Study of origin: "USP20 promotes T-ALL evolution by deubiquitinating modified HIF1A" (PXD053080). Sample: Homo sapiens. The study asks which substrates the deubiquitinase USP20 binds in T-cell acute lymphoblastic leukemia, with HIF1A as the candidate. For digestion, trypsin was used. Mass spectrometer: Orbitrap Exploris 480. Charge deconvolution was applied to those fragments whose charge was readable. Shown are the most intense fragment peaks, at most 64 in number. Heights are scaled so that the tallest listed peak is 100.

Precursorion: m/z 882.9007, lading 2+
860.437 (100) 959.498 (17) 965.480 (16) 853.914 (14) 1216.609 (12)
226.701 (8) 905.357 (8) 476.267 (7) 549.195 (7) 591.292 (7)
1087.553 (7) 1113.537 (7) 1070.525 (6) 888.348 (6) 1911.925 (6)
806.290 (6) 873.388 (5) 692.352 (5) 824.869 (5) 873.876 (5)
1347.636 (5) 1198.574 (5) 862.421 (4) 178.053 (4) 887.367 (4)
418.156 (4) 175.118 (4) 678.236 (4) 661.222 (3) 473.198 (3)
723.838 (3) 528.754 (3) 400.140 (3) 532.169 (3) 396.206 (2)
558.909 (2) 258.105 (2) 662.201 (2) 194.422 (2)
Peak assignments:
  258.105 internal EQ
  400.140 b4-18
  418.156 b4
  476.267 y4
  532.169 b5-17
  549.195 b5
  591.292 y5
  661.222 b6-17
  678.236 b6
  692.352 y6
  806.290 b7
  860.437 y8
  873.876 precursor-18^2+
  887.367 b8-18
  888.348 b8-17
  905.357 b8
  959.498 y9
  1070.525 y10-17
  1087.553 y10
  1198.574 y11-18
  1216.609 y11
  1347.636 y12
Match: SDTNMEQVPATN[Deamidated]DTIK, confident, 99%
PTMs: deamidation on N12
Elemental formula: C71H117N19O31S
Theoretical neutral mass: 1763.7884 Da
Precursor mass error: -0.9 ppm
Explained intensity: 71%
Backbone bonds with an ion: 8 of 15
Protein: Mitogen-activated protein kinase kinase kinase 7 (MAP3K7, O43318)
Residues: 331-346
Taxon: Homo sapiens
Neutral mass: 1763.787 Da